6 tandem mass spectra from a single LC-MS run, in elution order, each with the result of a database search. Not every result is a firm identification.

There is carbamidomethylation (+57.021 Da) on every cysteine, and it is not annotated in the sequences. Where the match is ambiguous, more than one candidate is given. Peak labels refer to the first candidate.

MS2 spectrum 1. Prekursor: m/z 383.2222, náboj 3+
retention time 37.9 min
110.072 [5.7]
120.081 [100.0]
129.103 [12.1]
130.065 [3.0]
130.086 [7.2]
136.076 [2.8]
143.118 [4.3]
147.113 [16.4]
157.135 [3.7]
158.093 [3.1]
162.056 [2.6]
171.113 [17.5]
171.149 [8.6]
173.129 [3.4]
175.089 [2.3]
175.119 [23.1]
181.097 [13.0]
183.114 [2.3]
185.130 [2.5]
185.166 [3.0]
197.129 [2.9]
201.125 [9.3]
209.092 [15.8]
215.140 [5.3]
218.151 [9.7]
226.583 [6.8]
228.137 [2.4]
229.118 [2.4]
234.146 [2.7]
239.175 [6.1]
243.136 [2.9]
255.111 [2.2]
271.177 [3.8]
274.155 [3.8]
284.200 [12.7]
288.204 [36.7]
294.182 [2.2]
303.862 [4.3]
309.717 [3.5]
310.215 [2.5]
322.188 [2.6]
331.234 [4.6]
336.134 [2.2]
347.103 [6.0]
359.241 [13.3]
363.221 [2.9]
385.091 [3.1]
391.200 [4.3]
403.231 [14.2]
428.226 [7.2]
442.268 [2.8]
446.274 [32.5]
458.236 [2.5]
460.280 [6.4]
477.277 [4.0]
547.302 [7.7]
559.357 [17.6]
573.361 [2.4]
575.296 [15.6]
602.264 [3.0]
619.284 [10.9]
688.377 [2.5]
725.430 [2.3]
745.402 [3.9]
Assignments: no ion series assigned
Leading candidate: no confident match

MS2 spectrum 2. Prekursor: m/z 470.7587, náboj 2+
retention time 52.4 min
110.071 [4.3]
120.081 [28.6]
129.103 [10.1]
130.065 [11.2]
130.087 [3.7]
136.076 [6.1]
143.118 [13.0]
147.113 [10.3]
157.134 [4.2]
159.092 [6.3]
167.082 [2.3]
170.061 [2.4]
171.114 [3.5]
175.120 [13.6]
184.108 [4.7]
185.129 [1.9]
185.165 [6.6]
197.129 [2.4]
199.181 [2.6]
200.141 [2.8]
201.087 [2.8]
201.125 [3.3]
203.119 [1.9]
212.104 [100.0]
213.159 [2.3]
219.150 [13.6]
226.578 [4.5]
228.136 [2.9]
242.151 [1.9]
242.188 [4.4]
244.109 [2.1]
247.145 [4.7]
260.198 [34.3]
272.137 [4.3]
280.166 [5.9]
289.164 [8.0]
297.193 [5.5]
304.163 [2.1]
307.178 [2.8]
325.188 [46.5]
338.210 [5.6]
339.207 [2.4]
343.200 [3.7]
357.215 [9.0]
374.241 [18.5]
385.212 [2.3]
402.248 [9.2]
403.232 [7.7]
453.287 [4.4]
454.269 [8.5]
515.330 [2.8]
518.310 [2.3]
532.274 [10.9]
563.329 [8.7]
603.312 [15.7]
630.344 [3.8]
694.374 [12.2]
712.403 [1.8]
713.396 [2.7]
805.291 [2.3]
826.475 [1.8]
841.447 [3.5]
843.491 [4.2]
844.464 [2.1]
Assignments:
175.12  y1 +R
304.16  y2 +E
403.23  y3 +V
532.27  y4 +E
603.31  y5 +A
338.21  b3 +(pyro)-QLL
197.13  a2
Leading candidate: (pyro)-QLLAEVER 0.75

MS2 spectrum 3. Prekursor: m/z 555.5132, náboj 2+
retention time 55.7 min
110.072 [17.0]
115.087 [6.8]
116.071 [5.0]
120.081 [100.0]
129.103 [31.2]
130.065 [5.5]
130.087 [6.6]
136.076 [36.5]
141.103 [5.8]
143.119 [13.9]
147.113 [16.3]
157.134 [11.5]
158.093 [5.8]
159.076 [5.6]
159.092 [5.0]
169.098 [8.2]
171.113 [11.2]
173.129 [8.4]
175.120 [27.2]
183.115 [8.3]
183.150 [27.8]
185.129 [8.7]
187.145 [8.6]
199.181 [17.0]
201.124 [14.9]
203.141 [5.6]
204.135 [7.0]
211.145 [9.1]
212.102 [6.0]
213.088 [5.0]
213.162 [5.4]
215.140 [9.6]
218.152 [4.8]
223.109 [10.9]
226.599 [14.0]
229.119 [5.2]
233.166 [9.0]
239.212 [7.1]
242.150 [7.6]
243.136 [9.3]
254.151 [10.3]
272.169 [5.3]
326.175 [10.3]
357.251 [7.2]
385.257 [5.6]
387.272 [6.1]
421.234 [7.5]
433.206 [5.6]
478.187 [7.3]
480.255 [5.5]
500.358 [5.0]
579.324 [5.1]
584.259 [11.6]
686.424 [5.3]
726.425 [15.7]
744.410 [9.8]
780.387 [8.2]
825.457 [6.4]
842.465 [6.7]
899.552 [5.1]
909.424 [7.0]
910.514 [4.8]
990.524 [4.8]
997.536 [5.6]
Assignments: no ion series assigned
Leading candidate: no reliable match

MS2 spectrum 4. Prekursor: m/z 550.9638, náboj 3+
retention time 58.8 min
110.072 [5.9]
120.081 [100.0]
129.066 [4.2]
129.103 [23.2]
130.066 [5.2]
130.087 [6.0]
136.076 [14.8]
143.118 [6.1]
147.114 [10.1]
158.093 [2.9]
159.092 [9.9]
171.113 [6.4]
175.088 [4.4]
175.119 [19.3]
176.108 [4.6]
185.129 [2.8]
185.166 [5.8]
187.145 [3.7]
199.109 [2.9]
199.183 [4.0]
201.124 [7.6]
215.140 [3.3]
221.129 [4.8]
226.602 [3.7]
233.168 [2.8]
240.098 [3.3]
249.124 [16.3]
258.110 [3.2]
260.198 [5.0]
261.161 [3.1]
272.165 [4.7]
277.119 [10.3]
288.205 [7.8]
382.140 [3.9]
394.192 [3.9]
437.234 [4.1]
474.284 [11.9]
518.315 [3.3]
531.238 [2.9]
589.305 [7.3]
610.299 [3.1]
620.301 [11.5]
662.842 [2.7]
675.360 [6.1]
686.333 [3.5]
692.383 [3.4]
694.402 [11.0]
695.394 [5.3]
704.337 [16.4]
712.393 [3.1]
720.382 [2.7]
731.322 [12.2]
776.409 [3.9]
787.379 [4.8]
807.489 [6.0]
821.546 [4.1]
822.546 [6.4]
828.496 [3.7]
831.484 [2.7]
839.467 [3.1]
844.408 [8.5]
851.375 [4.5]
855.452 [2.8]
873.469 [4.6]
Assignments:
147.11  y1 +K
260.20  y2 +L
694.40  y6
807.49  y7 +L
531.24  b5
731.32  b7 +AE
844.41  b8 +I
129.10  y1-H2O
130.09  y1-NH3
120.08  immonium F
Leading candidate: KAESDAEILGFMVLK 0.85
Cleavages seen: 6 of 14; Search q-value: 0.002; Order not fixed by the main ion series: K1-D5, A6-E7, G10-V13

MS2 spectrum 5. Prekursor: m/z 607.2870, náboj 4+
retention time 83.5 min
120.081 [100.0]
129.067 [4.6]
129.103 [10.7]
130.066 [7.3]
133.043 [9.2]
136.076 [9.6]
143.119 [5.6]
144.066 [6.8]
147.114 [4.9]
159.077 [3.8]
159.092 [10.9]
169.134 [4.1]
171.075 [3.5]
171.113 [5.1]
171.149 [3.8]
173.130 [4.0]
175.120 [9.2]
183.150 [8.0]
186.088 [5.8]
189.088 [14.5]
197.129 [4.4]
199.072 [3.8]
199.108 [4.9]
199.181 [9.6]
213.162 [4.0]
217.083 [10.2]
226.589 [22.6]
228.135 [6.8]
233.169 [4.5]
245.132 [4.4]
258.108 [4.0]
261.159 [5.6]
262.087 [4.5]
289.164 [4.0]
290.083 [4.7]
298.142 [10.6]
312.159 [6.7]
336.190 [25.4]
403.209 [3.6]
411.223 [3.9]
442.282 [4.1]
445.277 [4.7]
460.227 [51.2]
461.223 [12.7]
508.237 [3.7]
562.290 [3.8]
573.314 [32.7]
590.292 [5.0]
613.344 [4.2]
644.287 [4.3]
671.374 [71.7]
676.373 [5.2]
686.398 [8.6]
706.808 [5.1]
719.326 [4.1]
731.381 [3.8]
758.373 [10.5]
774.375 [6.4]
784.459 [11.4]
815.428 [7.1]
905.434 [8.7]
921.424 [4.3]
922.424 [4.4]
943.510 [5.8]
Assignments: no ion series assigned
Leading candidate: unknown

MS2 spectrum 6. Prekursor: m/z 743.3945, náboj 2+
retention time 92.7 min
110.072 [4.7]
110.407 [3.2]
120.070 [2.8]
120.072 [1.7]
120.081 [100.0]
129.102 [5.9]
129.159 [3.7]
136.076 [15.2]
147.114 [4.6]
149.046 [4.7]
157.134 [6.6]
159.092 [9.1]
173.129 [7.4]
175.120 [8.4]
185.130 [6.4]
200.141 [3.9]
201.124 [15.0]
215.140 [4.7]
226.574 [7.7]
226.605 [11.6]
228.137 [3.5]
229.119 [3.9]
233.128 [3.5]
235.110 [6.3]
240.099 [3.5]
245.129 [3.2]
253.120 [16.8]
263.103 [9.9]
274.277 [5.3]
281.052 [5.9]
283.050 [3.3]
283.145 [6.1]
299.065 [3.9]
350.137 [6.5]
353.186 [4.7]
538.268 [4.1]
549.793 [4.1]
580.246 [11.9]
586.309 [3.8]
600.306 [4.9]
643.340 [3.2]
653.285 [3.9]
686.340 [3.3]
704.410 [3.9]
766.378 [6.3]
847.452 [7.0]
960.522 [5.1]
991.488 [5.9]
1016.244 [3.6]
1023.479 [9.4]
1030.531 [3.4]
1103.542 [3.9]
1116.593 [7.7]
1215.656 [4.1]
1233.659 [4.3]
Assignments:
253.12  y2 +FS
200.14  b2 +KA
847.45  b8
960.52  b9 +L
1233.66  b12 +SSV
235.11  y2-H2O
1030.53  b10-NH3
1116.59  b11-H2O
1215.66  b12-H2O
173.13  int(LS-CO)
201.12  int(LS)
120.08  immonium F
159.09  immonium W
Leading candidate: KASGIWGFLSSVFS 0.80

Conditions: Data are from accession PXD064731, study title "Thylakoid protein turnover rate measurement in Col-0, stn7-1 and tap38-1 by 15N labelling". The origin of the sample is Arabidopsis thaliana. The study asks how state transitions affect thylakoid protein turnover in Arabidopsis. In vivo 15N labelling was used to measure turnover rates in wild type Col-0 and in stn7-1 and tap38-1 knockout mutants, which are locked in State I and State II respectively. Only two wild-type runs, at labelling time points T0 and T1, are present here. Conditions of this sample: strain: Col-0; genotype: wild type; treatment: 15N metabolic labelling. The proteins underwent trypsin digestion. Recorded with HCD fragmentation (instrument: Orbitrap Exploris 240).